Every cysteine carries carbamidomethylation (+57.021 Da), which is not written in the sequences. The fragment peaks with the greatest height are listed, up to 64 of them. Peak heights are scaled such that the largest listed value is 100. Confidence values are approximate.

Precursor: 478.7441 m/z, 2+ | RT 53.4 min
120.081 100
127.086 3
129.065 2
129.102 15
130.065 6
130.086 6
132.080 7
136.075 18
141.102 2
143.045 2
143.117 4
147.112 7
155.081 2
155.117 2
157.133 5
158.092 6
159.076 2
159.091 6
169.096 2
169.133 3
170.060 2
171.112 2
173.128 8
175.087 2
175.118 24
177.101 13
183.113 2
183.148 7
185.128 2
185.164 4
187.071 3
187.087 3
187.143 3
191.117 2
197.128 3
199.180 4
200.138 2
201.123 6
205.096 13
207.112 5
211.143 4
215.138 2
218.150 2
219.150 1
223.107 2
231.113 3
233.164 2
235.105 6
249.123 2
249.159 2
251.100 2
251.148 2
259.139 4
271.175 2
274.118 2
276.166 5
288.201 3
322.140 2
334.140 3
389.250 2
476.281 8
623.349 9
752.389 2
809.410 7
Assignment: FGEFSLTR, probability 0.99
Modifications: none
Chemical formula: C44H65N11O13
Error: -2.8 ppm
Matched intensity: 62%
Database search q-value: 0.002
Precursor neutral mass: 955.474 Da
Order taken from the database: none
Identified fragments:
175.118 y1 +R
276.166 y2 +T
389.250 y3 +L
476.281 y4 +S
623.349 y5 +F
752.389 y6 +E
809.410 y7 +G
205.096 b2 +FG
334.140 b3 +E
158.092 y1-NH3
259.139 y2-NH3
187.087 b2-H2O
177.101 a2
159.076 GE-CO internal
173.128 SL-CO internal
183.113 SL-H2O internal
187.071 GE internal
187.143 LT-CO internal
197.128 LT-H2O internal
201.123 SL internal
207.112 FS-CO internal
215.138 LT internal
235.105 FS internal
120.081 Imm-F

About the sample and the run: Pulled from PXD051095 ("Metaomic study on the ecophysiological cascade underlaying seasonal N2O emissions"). Sample conditions: organism: wastewater treatment plant microbial community; extract: total protein, tryptic peptides. Digest: trypsin. These are HCD spectra acquired on Q Exactive Plus.